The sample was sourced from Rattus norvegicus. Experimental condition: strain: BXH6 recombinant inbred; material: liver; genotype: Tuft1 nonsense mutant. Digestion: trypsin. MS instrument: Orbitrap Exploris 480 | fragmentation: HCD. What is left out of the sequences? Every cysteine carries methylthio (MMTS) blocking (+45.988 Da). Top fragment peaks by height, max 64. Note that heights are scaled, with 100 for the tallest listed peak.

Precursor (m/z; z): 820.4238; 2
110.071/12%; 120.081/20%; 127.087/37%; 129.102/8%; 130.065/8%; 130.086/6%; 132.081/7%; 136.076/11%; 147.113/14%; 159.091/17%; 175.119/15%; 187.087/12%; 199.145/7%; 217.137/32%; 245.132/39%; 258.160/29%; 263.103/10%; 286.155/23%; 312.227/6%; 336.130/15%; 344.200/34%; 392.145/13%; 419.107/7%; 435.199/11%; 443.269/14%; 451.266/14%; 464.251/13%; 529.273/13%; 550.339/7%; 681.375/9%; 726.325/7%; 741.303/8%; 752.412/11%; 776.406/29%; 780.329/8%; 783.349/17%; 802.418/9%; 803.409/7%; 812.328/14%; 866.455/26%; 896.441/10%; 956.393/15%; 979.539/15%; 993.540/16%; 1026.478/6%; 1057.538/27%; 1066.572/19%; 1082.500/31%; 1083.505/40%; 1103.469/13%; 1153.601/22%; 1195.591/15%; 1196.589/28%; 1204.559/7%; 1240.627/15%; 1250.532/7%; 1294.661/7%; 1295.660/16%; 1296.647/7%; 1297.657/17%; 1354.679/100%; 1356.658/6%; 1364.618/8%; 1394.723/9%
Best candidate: VWGGSSSLNAMVYIR (confidence 99%)
Chemical formula: C73H114N20O21S
Calculated monoisotopic mass: 1638.8188 Da
Error: +8.7 ppm
Intensity explained: 33%
Bonds covered: 12 of 14
Measured neutral mass: 1638.833 Da
Order not fixed by the main ion series: V1-W2, Y13-I14
Peak assignments:
m/z 1354.679: y13+
m/z 258.160: a2+
m/z 866.455: y7+
m/z 286.155: b2+
m/z 1153.601: y10+
m/z 1066.572: y9+
m/z 1297.657: y12+
m/z 159.091: imm W
m/z 979.539: y8+
m/z 1240.627: y11+
m/z 175.119: y1+
m/z 451.266: y3+
m/z 752.412: y6+
m/z 136.076: imm Y
m/z 681.375: y5+
m/z 550.339: y4+
Probable co-eluting peptide: MIVVLGEIGGTEEYK, charge 2, m/z 819.42; its peaks: y1+ 147.113, b2+ 245.132, b3+ 344.200, b4+ 443.269, y6+ 726.325, y7+ 783.349, y8+ 896.441, y10+ 1082.500, y11+ 1195.591, y12+ 1294.661